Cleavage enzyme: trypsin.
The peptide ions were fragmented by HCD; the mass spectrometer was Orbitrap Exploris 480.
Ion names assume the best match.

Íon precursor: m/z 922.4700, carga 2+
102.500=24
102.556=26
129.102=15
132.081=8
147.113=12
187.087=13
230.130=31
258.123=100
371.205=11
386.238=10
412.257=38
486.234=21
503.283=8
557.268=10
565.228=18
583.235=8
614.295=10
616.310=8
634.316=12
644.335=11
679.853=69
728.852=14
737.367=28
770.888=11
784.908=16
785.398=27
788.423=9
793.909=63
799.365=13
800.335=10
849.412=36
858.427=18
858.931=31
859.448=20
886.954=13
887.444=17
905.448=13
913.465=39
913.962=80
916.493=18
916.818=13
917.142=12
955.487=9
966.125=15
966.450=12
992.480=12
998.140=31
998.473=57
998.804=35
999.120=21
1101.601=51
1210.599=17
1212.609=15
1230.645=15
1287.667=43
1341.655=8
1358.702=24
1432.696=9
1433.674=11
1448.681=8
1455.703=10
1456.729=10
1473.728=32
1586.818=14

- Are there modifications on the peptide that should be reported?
  The answer is no.

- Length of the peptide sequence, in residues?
  The peptide is 17 residues long.

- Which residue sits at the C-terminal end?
  K = lysine.

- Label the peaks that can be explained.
  y_1-H2O+ 129.10 | y_1+ 147.11 | a_2+ 230.13 | b_2+ 258.12 | b_3+ 371.21 | b_4+ 486.23 | y_4+ 503.28 | b_5+ 557.27 | b_6+ 614.30 | y_12++ 644.34 | y_13++ 679.85 | y_14-NH3++ 728.85 | y_14++ 737.37 | y_15-NH3++ 785.40 | y_6+ 788.42 | y_15++ 793.91 | b_16++ 849.41 | y_16++ 886.95 | prec-H2O++ 913.47 | prec-NH3++ 913.96 | y_10+ 1101.60 | b_12+ 1212.61 | y_11+ 1230.65 | y_12+ 1287.67 | b_13+ 1341.66 | y_13+ 1358.70 | b_14+ 1455.70 | y_14+ 1473.73 | y_15+ 1586.82

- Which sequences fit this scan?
  1. AWLDAGEGGKARENLEK 0.99

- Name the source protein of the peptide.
  Tetratricopeptide TPR_2 repeat protein (Amuc_1716, B2UMH8), residues 393 to 409.

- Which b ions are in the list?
  b2, b3, b4, b5, b6, b12, b13, b14 and b16.

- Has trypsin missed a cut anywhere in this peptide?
  2 missed, following K10 and R12.